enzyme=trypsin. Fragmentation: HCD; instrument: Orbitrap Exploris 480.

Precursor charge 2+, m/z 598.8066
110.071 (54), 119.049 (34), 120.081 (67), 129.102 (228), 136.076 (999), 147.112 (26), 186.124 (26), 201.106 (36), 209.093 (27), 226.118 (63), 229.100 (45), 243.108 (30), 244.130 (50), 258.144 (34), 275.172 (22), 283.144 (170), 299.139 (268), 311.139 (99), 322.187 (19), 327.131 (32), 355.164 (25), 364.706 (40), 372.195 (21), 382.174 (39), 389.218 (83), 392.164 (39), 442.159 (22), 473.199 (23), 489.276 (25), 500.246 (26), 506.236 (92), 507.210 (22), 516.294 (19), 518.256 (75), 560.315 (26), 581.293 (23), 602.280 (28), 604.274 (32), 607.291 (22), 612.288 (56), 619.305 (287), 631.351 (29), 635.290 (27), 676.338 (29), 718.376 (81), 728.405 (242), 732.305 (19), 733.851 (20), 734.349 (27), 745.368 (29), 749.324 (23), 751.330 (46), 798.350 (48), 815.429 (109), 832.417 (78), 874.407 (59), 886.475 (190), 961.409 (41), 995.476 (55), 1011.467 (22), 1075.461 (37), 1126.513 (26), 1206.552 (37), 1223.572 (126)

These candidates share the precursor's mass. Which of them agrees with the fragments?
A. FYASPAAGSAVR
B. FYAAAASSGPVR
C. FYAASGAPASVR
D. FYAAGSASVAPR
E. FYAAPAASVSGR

Candidate A, FYASPAAGSAVR. Matched ions (b and y): 9 for A, 4 for B, 4 for C, 4 for D and 4 for E.

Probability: 0.99
Fragment annotation: immonium Y at 136.076, y8 at 728.405, y10 at 886.475, a2 at 283.144, y9 at 815.429, b2 at 311.139, immonium F at 120.081, y8²⁺ at 364.706, b3 at 382.174, SAV internal at 258.144, y7 at 631.351, y6 at 560.315, y5 at 489.276